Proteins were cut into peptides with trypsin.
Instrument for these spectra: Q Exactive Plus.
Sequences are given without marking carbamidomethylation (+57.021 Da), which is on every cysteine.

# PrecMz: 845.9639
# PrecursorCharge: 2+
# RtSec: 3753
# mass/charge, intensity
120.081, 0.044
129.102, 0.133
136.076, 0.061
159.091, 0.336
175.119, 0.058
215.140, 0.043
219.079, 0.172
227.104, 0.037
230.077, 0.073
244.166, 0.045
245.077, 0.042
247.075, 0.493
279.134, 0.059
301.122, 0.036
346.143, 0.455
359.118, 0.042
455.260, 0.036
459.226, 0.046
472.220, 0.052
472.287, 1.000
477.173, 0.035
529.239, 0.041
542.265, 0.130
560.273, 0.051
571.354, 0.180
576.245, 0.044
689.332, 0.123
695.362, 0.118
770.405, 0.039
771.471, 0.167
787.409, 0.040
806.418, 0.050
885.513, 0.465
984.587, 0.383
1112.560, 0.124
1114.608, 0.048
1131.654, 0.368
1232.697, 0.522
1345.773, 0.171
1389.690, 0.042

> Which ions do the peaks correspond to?
y1 = 175.119 | y4 = 472.287 | y5 = 571.354 | y7 = 771.471 | y8 = 885.513 | y9 = 984.587 | y10 = 1131.654 | y11 = 1232.697 | y12 = 1345.773 | b2 = 247.075 | b3 = 346.143 | b4 = 459.226 | b5 = 560.273 | b7 = 806.418 | y4-NH3 = 455.260 | b5-H2O = 542.265 | b6-H2O = 689.332 | a2 = 219.079 | int(LT) = 215.140 | F immonium = 120.081

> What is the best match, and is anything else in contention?
DMVLTFVNSLVPTVR, 99%